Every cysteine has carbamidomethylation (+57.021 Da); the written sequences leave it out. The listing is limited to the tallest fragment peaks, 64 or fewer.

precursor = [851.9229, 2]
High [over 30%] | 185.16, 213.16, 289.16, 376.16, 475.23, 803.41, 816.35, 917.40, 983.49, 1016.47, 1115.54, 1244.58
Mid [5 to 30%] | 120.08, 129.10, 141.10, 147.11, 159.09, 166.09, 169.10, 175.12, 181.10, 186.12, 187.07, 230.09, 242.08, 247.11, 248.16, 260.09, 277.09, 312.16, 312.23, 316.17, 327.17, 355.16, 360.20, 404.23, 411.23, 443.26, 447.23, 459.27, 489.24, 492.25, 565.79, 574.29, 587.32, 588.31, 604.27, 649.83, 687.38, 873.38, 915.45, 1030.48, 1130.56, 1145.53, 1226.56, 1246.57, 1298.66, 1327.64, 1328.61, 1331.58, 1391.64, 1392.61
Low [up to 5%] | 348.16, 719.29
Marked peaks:
- 175.12: y1
- 185.16: a2
- 187.07: int. AD
- 213.16: b2
- 247.11: int. VM[Oxidation]
- 277.09: int. M[Oxidation]E
- 289.16: y2
- 312.23: b3
- 360.20: int. IVM[Oxidation]
- 376.16: int. VM[Oxidation]E
- 459.27: b4
- 475.23: y4
- 489.24: int. IVM[Oxidation]E
- 588.31: b5
- 604.27: y5
- 687.38: b6
- 816.35: y7
- 917.40: y8
- 1016.47: y9
- 1115.54: y10
- 1244.58: y11
Best hit: VIVM[Oxidation]EVVTPDEADNR
Chance of being right: 99%
Modifications: oxidation on M4
Molecular formula: C71H119N19O27S
Monoisotopic mass: 1701.8244 Da
Error: +4.0 ppm
Share of listed intensity explained: 59%
Bonds covered: 11 of 14
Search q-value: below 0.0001
Protein: Indole glucosinolate O-methyltransferase 5 (IGMT5, Q9SRD4)
Residues: 294-308
Measured neutral mass: 1701.831 Da
Order not shown by the fragments: V1-I2, P9-D10, A12-D13

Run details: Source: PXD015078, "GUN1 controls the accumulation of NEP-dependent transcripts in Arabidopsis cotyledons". Species: Arabidopsis thaliana. Enzyme used for proteolysis: trypsin. These spectra were measured on Q Exactive.